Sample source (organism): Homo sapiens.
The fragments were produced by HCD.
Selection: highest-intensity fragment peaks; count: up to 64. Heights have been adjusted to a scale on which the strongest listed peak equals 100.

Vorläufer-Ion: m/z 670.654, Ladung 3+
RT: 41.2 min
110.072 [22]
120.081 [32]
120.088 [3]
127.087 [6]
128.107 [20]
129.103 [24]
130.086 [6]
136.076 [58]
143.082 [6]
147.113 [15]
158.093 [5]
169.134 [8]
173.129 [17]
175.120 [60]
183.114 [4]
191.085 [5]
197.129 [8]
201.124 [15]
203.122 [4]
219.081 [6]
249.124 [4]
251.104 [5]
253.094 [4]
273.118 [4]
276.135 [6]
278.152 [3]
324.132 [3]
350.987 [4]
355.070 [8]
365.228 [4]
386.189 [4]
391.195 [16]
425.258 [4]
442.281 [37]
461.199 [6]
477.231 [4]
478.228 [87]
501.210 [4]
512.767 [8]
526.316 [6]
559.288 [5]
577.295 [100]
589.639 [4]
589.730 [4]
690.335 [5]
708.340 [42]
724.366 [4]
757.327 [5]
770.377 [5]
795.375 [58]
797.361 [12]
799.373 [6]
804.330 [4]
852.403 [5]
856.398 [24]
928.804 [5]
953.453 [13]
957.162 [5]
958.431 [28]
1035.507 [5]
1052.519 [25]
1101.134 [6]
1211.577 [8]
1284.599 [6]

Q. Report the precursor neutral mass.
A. First m/z − 1.00728, then × 3: 2008.940 Da.

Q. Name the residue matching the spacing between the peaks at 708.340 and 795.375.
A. Gap 87.035: serine (S), residue mass 87.032.

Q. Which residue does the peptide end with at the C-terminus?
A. Arginine, R.

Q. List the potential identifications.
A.
#1 VTFQAHDGPVYSMVSTDR, 0.99

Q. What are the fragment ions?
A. 175.120 (y1); 391.195 (y3); 478.228 (y4); 577.295 (y5); 708.340 (y6); 795.375 (y7); 958.431 (y8); 1211.577 (y11); 201.124 (b2); 799.373 (b7); 856.398 (b8); 953.453 (b9); 477.231 (b9^2); 1052.519 (b10); 158.093 (y1-17); 273.118 (y2-17); 461.199 (y4-17); 559.288 (y5-18); 690.335 (y6-18); 183.114 (b2-18); 1284.599 (b12-18); 852.403 (b16-17^2); 173.129 (a2); 169.134 (internal PV-28); 191.085 (internal SM-28); 197.129 (internal PV); 219.081 (internal SM); 249.124 (internal TF); 251.104 (internal YS); 253.094 (internal HD); 276.135 (internal FQ); 324.132 (internal AHD); 110.072 (Imm-H); 120.081 (Imm-F); 136.076 (Imm-Y)

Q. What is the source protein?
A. THO complex subunit 6 (THOC6, Q86W42), residues 70 to 87.

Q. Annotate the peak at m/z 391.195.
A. What appears at m/z 391.195 is y3, namely the last 3 residues (TDR), charge 1+.

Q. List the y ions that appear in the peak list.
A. y1, y3, y4, y5, y6, y7, y8 and y11.